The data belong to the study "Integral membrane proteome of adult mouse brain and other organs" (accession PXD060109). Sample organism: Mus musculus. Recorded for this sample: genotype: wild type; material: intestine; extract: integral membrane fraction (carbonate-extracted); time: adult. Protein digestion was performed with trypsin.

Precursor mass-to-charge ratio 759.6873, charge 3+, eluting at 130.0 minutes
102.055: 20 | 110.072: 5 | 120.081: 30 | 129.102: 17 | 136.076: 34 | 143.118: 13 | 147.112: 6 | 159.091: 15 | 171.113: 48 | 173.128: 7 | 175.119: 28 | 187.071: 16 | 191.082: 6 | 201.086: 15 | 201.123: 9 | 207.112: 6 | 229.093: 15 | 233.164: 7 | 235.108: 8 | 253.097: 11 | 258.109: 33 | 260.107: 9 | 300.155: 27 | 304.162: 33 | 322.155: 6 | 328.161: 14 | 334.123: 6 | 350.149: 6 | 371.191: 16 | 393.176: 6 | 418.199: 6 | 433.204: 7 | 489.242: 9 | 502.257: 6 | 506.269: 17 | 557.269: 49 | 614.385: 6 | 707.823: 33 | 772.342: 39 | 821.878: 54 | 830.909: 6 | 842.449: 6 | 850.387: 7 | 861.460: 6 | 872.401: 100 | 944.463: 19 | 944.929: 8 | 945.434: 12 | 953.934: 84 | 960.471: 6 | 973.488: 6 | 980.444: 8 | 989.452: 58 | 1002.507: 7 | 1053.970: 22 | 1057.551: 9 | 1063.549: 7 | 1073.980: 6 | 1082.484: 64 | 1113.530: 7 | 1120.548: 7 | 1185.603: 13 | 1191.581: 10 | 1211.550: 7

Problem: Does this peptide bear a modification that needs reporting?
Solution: No, nothing to report.

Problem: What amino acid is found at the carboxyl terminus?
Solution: Arginine, symbol R.

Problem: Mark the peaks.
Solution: y1+ 175.119 | y2+ 304.162 | y3+ 433.204 | y8+ 1113.530 | y8++ 557.269 | y10++ 707.823 | y11++ 772.342 | y12++ 821.878 | y13++ 872.401 | y14++ 953.934 | y15++ 989.452 | y16++ 1053.970 | y17++ 1082.484 | b2+ 171.113 | b3+ 300.155 | b4+ 371.191 | y14-H2O++ 944.929 | y15-H2O++ 980.444 | y17-NH3++ 1073.980 | a2+ 143.118 | int. TV-CO 173.128 | int. GE 187.071 | int. EA 201.086 | int. TV 201.123 | int. AY-CO 207.112 | int. AY 235.108 | int. GEA 258.109 | immonium E 102.055 | immonium F 120.081 | immonium Y 136.076 | immonium W 159.091 | y14-H2O++ 13C 945.434

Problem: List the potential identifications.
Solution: {"LGEAYTVEWDFFTREEER": "near certain"}

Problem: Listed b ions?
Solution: b2, b3 and b4.

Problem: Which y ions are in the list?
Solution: y1, y2, y3, y8, y10, y11, y12, y13, y14, y15, y16 and y17.